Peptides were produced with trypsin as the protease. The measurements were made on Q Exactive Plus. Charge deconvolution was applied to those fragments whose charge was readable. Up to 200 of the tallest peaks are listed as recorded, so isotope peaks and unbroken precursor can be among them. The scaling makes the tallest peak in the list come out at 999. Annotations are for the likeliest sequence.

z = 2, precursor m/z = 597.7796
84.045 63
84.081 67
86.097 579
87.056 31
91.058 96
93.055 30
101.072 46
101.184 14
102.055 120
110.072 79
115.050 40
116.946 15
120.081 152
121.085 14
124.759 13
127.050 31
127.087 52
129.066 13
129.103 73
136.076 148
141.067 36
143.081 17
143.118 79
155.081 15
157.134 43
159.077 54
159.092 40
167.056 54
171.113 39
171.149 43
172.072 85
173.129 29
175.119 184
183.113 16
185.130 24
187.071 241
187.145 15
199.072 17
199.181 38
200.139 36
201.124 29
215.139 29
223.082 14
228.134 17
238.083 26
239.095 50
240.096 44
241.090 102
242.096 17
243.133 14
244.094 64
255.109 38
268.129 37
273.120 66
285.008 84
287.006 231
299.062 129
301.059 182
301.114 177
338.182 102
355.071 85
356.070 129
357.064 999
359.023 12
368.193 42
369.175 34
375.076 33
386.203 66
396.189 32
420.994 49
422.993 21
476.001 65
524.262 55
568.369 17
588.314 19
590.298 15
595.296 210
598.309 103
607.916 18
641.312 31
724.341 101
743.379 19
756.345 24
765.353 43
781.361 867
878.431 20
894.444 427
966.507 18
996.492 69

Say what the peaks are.
175.119 [y1 +R] | 338.182 [y2 +Y] | 524.262 [y3 +W] | 595.296 [y4 +A] | 724.341 [y5 +E] | 781.361 [y6 +G] | 894.444 [y7 +L] | 115.050 [b2 +GG] | 172.072 [b3 +G] | 301.114 [b4 +E] | 396.189 [b5-H2O] | 87.056 [a2] | 273.120 [a4] | 143.118 [LG-CO internal] | 159.077 [GE-CO internal] | 171.113 [LG internal] | 187.071 [GE internal] | 215.139 [EL-CO internal] | 243.133 [EL internal] | 244.094 [GGE internal] | 84.045 [imm(E-H2O)] | 86.097 [imm(L/I)] | 102.055 [imm(E)] | 136.076 [imm(Y)] | 159.092 [imm(W)]

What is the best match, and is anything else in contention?
#1 GGGELGEAWYR, confident